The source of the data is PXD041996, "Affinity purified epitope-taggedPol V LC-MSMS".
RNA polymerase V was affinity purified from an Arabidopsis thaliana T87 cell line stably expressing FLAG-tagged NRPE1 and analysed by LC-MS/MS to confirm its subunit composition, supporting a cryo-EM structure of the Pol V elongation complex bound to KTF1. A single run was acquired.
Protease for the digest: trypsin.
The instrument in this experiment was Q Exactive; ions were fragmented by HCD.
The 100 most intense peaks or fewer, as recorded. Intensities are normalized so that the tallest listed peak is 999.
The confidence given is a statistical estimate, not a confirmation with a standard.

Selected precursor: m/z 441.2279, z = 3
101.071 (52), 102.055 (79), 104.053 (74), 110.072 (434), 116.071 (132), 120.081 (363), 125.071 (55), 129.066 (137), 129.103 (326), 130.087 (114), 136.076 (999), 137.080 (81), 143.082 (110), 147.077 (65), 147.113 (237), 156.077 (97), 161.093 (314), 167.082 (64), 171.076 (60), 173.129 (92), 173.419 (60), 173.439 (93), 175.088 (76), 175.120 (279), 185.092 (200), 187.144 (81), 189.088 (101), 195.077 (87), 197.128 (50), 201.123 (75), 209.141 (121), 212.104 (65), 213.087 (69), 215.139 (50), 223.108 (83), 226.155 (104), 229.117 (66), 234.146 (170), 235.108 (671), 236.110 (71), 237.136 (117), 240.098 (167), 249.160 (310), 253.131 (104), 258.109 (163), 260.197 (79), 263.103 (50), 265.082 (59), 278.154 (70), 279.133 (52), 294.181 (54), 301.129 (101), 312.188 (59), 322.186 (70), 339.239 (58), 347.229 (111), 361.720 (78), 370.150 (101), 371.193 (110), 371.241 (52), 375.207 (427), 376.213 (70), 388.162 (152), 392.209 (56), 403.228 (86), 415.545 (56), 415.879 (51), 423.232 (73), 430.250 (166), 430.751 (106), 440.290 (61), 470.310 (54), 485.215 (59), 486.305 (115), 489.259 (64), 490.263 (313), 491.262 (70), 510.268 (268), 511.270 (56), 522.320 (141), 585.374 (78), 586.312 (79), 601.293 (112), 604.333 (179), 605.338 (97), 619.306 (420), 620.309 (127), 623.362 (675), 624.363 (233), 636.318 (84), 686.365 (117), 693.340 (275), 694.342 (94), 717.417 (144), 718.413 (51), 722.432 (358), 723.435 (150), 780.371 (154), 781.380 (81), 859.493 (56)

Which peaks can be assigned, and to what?
156.08	y1
253.13	y2
522.32	y4
623.36	y5
312.19	y5^2
722.43	y6
361.72	y6^2
859.49	y7
430.25	y7^2
213.09	b2
392.21	y3-NH3
195.08	b2-H2O
185.09	a2
370.15	internal SYH-H2O
371.24	internal TLR
388.16	internal SYH
470.31	internal VTLR
485.22	internal PSYH
110.07	Imm-H
136.08	Imm-Y
137.08	Imm-Y M+1
430.75	y7^2 M+1
624.36	y5 M+1
723.44	y6 M+1

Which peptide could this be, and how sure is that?
DPSYHVTLRPH
Confidence: firm, 99%

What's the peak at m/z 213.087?
m/z 213.087 is labelled b2, which refers to the first 2 residues (DP), charge 1+.

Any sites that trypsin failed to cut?
No.